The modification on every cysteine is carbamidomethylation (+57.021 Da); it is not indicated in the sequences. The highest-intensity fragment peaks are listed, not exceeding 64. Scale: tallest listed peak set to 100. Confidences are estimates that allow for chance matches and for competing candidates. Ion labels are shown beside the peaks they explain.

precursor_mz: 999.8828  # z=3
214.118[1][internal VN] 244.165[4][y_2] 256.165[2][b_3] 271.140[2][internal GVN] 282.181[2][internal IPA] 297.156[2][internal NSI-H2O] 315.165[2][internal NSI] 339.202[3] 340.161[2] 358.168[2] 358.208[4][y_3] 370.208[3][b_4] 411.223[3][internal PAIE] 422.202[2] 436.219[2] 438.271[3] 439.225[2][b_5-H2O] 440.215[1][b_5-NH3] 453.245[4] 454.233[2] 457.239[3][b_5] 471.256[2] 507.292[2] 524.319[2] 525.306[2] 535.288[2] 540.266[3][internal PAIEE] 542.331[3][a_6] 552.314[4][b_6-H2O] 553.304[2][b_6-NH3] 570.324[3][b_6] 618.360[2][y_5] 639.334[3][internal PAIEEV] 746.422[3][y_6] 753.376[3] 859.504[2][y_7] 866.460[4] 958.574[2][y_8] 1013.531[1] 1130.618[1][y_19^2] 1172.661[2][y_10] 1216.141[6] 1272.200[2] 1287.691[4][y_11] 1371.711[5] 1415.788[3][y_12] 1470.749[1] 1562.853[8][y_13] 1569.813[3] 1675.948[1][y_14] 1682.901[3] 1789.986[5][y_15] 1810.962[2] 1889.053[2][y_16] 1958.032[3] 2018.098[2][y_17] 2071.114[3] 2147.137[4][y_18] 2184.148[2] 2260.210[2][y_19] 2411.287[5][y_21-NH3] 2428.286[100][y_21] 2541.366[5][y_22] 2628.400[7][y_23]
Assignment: VGVNSIPAIEEVNIFKDDVVIQFINPK
Confidence in the match: 99%
Modified residues: none; Formula: C138H221N33O41; Calculated mass: 2996.6223 Da; Intensity explained: 76%; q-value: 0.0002; Protein's organism: Arabidopsis thaliana; Measured neutral mass: 2996.627 Da; Residues whose order the peaks leave open: V1-V3, P7-A8, D18-V19, F23-I24, P26-K27

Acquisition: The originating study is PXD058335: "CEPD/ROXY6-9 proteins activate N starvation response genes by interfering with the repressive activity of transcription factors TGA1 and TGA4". Sampled organism(s): Arabidopsis thaliana. Conditions of this sample: strain: Col-0; material: root; treatment: biotin 150 µM, 1 h; extract: streptavidin pull-down of biotinylated proteins. Proteolysis was carried out with trypsin. Acquisition instrument: Q Exactive HF. The peak lists were processed by MaxQuant, which moves fragments of known charge to their 1+ m/z.